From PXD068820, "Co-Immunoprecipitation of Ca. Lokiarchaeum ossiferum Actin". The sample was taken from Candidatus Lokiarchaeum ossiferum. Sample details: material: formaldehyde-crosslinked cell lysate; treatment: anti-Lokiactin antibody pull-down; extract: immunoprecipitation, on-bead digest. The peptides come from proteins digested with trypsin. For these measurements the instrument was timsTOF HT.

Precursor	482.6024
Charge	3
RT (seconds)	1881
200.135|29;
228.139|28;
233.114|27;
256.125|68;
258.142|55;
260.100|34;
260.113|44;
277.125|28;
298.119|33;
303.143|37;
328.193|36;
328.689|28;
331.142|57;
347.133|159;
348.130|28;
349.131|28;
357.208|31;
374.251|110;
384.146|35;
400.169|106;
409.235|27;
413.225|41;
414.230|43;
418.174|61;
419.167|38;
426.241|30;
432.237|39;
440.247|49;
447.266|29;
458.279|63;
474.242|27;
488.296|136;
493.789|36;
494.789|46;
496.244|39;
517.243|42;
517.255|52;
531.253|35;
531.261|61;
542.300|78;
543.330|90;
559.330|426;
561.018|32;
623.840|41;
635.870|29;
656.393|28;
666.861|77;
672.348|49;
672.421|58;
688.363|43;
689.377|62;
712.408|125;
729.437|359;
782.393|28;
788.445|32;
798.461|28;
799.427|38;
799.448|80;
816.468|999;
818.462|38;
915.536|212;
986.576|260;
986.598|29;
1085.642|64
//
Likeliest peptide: LSC(cam)VAVSGLANARK, probability 99%
Modifications: carbamidomethylation on C3
Molecular formula: C60H108N20O19S
Precursor mass error: +2.3 ppm
Explained intensity: 67%
Backbone bonds with an ion: 10 of 13
From protein: NAD(P)H-quinone oxidoreductase subunit I, chloroplastic (NEF87_001209, A0ABY6HR14)
Position in protein: 468-481
Order not shown by the fragments: S2-C3, A12-K14
What each peak is:
- 328.193: y6-NH3 2+
- 331.142: int C(cam)VA
- 374.251: y3
- 413.225: int ANAR
- 418.174: int SC(cam)VA
- 458.279: y9 2+
- 488.296: y4
- 493.789: y10 2+
- 531.261: b5
- 542.300: y5-NH3
- 543.330: y11 2+
- 559.330: y5
- 666.861: y13 2+
- 672.421: y6
- 712.408: y7-NH3
- 729.437: y7
- 798.461: y8-H2O
- 799.448: y8-NH3
- 816.468: y8
- 915.536: y9
- 986.576: y10
- 1085.642: y11